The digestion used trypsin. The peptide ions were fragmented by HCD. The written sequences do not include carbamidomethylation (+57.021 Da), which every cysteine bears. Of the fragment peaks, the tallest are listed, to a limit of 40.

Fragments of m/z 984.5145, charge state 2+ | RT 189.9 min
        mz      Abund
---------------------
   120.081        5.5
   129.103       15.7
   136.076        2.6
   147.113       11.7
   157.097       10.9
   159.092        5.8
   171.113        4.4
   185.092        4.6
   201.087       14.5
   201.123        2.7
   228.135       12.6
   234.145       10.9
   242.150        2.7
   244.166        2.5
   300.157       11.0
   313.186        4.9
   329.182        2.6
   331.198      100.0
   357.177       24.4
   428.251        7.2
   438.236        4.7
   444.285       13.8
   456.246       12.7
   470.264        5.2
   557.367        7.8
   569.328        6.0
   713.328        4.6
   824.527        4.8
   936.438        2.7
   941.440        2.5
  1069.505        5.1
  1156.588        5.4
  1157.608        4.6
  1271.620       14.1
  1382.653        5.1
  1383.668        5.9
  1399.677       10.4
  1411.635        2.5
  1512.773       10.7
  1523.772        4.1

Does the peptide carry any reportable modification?
No, none to report.

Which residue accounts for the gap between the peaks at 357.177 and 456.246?
The step is 99.069; valine (V) has residue mass 99.068 and matches it.

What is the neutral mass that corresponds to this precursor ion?
First m/z − 1.00728, then × 2: 1967.014 Da.

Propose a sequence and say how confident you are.
  GVAEVLQDGDCPAVLIPSK 0.99

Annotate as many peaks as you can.
m/z 147.113: y_1
m/z 234.145: y_2
m/z 331.198: y_3
m/z 444.285: y_4
m/z 557.367: y_5
m/z 824.527: y_8
m/z 1271.620: y_12
m/z 1399.677: y_13
m/z 1512.773: y_14
m/z 157.097: b_2
m/z 228.135: b_3
m/z 357.177: b_4
m/z 456.246: b_5
m/z 569.328: b_6
m/z 313.186: y_3-H2O
m/z 1382.653: y_13-NH3
m/z 438.236: b_5-H2O
m/z 129.103: a_2
m/z 329.182: a_4
m/z 428.251: a_5
m/z 171.113: VA internal
m/z 185.092: PS internal
m/z 201.087: AE internal
m/z 242.150: LQ internal
m/z 300.157: VAE internal
m/z 470.264: EVLQ internal
m/z 1383.668: y_13-NH3+i